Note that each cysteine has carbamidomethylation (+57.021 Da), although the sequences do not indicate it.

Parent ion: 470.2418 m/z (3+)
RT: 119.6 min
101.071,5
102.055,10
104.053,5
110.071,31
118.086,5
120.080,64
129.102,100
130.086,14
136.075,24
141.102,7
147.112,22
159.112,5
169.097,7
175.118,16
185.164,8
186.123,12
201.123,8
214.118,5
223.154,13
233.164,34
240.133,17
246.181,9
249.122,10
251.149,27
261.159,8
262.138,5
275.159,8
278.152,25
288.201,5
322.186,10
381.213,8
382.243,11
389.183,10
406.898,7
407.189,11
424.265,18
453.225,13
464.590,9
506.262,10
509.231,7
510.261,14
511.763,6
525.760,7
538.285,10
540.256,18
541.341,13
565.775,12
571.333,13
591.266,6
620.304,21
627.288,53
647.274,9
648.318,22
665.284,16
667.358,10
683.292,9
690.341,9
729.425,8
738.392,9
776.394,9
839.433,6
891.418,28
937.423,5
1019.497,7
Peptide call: LFEKN(+0.98)GVNVEMK
Certainty: high
Mods: deamidation on N5 | Calculated mass: 1407.7068 Da | Precursor mass error: -2.3 ppm | Share of listed intensity explained: 44% | Bond coverage: 10 of 11 | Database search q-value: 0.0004 | Neutral mass: 1407.704 Da | Order not fixed by the main ion series: V9-E10
Explained peaks: 147.112 y1, 278.152 y2, 506.262 y4, 620.304 y5, 776.394 y7, 891.418 y8, 510.261 y9 2+, 648.318 y11 2+, 261.159 b2, 690.341 b6, 129.102 y1-H2O, 130.086 y1-NH3, 389.183 y3-H2O, 565.775 y10-H2O 2+, 233.164 a2, 102.055 immonium E, 104.053 immonium M, 120.080 immonium F

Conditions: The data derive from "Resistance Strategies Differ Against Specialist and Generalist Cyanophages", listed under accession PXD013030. Sample details: organism: Synechococcus; treatment: cyanophage infection. The protein sample was treated with trypsin for digestion. Instrument: Q Exactive (fragmentation by HCD).